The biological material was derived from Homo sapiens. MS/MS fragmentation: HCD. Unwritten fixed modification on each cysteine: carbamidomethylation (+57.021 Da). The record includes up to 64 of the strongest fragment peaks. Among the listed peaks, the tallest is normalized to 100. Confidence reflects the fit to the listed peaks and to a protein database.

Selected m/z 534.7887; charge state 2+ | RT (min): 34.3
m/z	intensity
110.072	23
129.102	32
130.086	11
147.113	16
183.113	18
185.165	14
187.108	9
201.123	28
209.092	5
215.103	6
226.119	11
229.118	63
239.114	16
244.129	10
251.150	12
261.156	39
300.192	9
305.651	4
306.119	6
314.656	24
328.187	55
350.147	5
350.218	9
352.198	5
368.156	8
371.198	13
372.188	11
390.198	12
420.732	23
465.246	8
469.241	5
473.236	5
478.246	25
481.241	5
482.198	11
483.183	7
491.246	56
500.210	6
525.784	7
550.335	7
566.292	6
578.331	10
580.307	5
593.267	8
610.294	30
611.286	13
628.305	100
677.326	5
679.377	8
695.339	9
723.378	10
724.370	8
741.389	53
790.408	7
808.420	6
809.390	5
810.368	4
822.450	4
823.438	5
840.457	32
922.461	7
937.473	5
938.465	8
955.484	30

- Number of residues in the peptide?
  It has 9 residues.

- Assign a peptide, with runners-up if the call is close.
    LDVIHTENK: secure, 99%

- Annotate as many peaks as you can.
  147.113 is y_1 +K | 261.156 is y_2 +N | 390.198 is y_3 +E | 491.246 is y_4 +T | 628.305 is y_5 +H | 314.656 is y_5++ | 741.389 is y_6 +I | 371.198 is y_6++ | 840.457 is y_7 +V | 420.732 is y_7++ | 955.484 is y_8 +D | 478.246 is y_8++ | 229.118 is b_2 +LD | 328.187 is b_3 +V | 578.331 is b_5 +IH | 679.377 is b_6 +T | 808.420 is b_7 +E | 922.461 is b_8 +N | 129.102 is y_1-H2O | 130.086 is y_1-NH3 | 244.129 is y_2-NH3 | 372.188 is y_3-H2O | 473.236 is y_4-H2O | 610.294 is y_5-H2O | 305.651 is y_5-H2O++ | 723.378 is y_6-H2O | 822.450 is y_7-H2O | 823.438 is y_7-NH3 | 937.473 is y_8-H2O | 938.465 is y_8-NH3 | 469.241 is y_8-H2O++ | 790.408 is b_7-H2O | 201.123 is a_2 | 300.192 is a_3 | 550.335 is a_5 | 525.784 is precursor-H2O++ | 187.108 is int(DV-CO) | 215.103 is int(DV) | 239.114 is int(HT) | 251.150 is int(IH) | 350.147 is int(HTE-H2O) | 350.218 is int(VIH) | 352.198 is int(IHT) | 368.156 is int(HTE) | 465.246 is int(DVIH) | 481.241 is int(IHTE) | 482.198 is int(HTEN) | 110.072 is immonium H

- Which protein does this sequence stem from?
  Cyclin-dependent kinase 2 (CDK2, P24941), residues 67 to 75.

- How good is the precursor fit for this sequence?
  The expected m/z is 534.7878, making the error +1.6 ppm.

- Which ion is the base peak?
  m/z 628.305, ion y_5, the last 5 residues (HTENK), charge 1+.